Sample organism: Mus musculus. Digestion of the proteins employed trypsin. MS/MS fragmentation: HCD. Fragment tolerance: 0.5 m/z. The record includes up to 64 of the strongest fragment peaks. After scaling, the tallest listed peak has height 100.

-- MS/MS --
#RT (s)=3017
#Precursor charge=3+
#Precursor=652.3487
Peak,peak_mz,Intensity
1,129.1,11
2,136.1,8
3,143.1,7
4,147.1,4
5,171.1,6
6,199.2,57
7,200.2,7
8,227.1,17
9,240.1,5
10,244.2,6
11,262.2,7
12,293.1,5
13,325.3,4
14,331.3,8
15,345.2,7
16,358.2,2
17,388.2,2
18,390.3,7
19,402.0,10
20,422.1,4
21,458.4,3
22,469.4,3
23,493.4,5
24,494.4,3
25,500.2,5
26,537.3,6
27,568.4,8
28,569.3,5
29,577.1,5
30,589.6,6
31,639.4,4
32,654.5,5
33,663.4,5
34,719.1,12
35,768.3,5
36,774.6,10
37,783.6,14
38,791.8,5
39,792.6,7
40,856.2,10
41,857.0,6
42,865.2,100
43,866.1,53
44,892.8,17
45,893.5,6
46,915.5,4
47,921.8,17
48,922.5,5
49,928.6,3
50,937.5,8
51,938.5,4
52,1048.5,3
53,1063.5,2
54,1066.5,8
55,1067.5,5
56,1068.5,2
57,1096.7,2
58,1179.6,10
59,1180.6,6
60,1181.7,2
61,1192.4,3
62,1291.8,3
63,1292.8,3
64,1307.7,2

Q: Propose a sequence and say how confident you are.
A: LIYEEKLEASELFKDK
Estimated confidence: 99%

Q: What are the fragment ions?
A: 129.1 (y1-H2O), 136.1 (Y immonium), 147.1 (y1), 199.2 (a2), 227.1 (b2), 244.2 (y2-H2O), 262.2 (y2), 469.4 (y8^2+), 537.3 (y4), 654.5 (y11^2+), 719.1 (y12^2+), 774.6 (b13-H2O^2+ or y13-H2O^2+), 783.6 (y13^2+ or b13^2+), 856.2 (y14-H2O^2+), 865.2 (y14^2+), 921.8 (y15^2+), 937.5 (y8), 938.5 (y8 isotope), 1048.5 (y9-H2O), 1066.5 (y9), 1067.5 (y9 isotope), 1179.6 (y10), 1180.6 (y10 isotope), 1307.7 (y11)

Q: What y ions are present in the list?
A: y1, y2, y4, y8, y9, y10, y11, y12, y14 and y15.

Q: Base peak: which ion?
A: That peak, m/z 865.2, is y14^2+: the last 14 residues (YEEKLEASELFKDK), charge 2+.

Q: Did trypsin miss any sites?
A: Number missed: 2, directly after K6 and K14.

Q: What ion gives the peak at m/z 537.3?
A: m/z 537.3 = y4; the last 4 residues (FKDK), charge 1+.